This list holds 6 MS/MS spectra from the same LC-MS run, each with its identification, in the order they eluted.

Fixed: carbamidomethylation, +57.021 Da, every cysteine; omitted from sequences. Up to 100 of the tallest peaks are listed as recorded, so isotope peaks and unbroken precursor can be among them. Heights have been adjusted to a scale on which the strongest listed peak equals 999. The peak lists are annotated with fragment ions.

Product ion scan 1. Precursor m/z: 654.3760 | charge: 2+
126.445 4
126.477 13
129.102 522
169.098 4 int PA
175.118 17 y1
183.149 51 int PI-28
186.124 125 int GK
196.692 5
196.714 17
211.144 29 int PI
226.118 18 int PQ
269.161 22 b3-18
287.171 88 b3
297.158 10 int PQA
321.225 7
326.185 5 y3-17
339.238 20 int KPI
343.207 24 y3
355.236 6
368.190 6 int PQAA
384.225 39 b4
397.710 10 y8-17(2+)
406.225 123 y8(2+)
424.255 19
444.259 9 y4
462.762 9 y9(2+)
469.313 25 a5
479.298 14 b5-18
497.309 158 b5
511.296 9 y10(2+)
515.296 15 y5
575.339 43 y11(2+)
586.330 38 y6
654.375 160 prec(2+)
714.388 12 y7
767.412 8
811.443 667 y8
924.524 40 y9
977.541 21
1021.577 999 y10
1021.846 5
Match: TGKPIPQAATPAR (confidence 99%)
Share of listed intensity explained: 82%; Backbone bonds with an ion: 10 of 12; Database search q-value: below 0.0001; Protein's organism: Sordaria macrospora

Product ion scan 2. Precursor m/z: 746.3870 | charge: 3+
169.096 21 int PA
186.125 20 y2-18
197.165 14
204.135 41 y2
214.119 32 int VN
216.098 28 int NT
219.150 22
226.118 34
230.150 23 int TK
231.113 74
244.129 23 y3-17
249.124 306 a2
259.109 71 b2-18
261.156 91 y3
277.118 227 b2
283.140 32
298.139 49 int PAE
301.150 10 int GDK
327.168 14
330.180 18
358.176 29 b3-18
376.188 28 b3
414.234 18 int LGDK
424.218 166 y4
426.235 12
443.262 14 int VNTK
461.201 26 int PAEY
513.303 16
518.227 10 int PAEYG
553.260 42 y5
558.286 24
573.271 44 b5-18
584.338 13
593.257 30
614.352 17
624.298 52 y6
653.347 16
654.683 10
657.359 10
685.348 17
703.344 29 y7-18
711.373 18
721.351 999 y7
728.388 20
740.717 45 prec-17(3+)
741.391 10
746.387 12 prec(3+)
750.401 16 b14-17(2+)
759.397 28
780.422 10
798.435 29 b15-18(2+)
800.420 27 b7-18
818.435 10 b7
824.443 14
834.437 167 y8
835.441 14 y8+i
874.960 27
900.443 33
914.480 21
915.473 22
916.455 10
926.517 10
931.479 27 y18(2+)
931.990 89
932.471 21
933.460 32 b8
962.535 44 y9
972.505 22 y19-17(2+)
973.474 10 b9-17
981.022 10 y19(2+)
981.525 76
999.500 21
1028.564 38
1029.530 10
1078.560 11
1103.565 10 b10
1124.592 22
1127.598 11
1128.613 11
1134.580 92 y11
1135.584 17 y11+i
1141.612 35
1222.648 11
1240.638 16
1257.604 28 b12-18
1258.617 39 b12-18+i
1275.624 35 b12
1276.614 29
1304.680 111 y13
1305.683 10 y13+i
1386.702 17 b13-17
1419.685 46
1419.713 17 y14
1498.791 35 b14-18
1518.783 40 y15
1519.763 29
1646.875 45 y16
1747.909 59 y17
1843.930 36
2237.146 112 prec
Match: EFVNTKVDGLGDKLPAEYGGK (confidence 99%)
Share of listed intensity explained: 76%; Backbone bonds with an ion: 16 of 20; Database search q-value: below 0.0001; Protein's organism: Sordaria macrospora

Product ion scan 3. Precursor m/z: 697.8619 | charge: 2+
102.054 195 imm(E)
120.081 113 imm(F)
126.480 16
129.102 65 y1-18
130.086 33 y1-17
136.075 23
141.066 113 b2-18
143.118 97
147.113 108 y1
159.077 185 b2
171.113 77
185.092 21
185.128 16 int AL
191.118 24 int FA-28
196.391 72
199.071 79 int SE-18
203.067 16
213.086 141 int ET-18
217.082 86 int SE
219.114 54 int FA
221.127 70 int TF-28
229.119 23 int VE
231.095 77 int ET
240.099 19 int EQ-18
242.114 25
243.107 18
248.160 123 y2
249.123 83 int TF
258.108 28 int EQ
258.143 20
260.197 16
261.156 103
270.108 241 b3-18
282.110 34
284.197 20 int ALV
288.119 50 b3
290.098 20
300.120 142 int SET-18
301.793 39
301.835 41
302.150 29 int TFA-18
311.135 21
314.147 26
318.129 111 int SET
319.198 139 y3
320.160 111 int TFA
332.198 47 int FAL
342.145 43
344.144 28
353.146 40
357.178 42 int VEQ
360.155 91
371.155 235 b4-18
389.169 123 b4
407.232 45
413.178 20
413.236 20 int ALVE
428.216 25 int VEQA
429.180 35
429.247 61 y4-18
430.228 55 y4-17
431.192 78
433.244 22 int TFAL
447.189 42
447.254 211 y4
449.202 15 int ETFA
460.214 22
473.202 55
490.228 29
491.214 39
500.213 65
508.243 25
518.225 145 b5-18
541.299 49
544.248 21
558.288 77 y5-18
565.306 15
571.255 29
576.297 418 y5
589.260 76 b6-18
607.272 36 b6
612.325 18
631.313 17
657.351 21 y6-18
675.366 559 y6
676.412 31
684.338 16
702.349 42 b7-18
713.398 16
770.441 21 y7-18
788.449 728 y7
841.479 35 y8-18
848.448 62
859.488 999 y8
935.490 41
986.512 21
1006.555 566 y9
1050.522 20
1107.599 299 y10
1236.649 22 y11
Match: ASETFALVEQATK (confidence 99%)
Share of listed intensity explained: 81%; Backbone bonds with an ion: 11 of 12; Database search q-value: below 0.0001; Protein's organism: Sordaria macrospora

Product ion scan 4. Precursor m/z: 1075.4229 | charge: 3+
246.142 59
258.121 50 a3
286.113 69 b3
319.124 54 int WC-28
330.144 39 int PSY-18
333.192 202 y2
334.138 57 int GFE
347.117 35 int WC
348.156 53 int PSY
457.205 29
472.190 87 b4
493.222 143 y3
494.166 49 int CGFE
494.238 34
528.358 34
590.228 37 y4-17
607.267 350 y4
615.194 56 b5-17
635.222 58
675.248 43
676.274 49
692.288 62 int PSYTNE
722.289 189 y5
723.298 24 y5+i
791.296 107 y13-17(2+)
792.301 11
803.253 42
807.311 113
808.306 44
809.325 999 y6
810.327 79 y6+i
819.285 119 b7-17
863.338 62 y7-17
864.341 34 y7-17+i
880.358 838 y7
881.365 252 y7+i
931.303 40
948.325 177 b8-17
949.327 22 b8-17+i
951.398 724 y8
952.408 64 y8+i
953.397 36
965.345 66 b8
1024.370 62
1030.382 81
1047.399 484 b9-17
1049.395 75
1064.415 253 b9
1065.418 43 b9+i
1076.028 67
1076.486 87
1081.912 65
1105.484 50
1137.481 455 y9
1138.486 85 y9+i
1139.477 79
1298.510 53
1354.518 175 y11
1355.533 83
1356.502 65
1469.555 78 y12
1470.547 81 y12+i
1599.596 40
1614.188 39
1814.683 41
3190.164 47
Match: NGNWCGFEVPSYTNEDGCWAASDNCWK (confidence 99%)
Share of listed intensity explained: 82%; Backbone bonds with an ion: 14 of 26; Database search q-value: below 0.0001; Protein's organism: Sordaria macrospora

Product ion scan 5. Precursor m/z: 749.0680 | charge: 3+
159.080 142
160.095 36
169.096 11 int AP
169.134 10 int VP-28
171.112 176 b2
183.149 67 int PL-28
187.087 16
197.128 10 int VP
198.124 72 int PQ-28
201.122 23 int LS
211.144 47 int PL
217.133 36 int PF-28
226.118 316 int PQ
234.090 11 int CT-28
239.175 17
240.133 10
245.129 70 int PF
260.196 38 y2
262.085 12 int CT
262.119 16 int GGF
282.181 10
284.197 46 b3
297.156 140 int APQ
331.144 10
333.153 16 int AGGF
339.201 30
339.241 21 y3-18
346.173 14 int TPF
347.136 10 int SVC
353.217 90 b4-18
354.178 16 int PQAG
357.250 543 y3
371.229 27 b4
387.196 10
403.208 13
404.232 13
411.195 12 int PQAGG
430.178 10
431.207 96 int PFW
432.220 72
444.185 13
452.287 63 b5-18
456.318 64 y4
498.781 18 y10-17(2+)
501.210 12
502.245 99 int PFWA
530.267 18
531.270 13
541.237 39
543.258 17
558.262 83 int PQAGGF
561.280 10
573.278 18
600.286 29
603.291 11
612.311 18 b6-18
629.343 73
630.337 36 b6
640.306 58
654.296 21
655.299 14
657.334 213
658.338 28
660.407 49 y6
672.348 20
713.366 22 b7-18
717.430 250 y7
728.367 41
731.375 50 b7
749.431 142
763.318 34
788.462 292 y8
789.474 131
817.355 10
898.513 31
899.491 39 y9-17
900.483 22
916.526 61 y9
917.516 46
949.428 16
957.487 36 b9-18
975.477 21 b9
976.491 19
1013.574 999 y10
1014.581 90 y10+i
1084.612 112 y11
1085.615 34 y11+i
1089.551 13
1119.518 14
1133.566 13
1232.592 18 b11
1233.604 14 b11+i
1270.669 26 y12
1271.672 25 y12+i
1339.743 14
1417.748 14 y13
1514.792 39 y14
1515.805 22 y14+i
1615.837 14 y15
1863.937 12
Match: AVLSVCTPFWAPQAGGFVPLK (confidence 99%)
Share of listed intensity explained: 75%; Backbone bonds with an ion: 16 of 20; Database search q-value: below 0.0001; Protein's organism: Sordaria macrospora

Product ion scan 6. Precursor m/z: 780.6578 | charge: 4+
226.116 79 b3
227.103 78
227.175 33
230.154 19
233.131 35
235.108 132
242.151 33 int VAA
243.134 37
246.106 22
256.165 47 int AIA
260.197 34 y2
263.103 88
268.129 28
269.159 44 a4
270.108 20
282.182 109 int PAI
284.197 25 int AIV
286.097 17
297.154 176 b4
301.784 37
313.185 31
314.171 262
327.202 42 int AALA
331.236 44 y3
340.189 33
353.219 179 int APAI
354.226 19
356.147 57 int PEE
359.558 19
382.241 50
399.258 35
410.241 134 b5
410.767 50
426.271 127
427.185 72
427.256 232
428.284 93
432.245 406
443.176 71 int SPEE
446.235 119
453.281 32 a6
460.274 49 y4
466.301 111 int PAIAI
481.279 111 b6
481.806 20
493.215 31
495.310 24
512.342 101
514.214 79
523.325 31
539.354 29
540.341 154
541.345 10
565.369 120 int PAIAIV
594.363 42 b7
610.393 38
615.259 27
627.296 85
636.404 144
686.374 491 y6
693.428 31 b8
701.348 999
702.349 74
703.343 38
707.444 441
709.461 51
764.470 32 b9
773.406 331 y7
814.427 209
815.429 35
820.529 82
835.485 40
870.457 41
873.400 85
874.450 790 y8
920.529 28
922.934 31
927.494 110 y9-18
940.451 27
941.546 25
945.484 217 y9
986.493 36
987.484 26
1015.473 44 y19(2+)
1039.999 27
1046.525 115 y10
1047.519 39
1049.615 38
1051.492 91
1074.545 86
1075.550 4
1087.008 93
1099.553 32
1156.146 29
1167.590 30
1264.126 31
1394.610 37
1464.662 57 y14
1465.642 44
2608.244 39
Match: GAPAIAIVAALAASVELHNGSCTATSPEEAIK (confidence 99%)
Share of listed intensity explained: 39%; Backbone bonds with an ion: 17 of 31; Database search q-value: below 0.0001; Protein's organism: Sordaria macrospora
Likely co-fragmented peptide: LAELLPETDALVM[+15.9949]ILPGDPSTK [z=3] - b3 314.171, b4 427.256, y4 432.245, b5 540.341, y7 701.348, y8 814.427, y10 1074.545

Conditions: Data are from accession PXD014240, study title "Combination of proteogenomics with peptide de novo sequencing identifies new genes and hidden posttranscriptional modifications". The material is from Sordaria macrospora. Experimental condition: strain: R19027 (wild type); genotype: wild type; genome: PRJNA391581; material: mycelium; time: 7 days; medium: BMM liquid medium; method: trypsin digestion, pH 8. Protein cleavage by trypsin.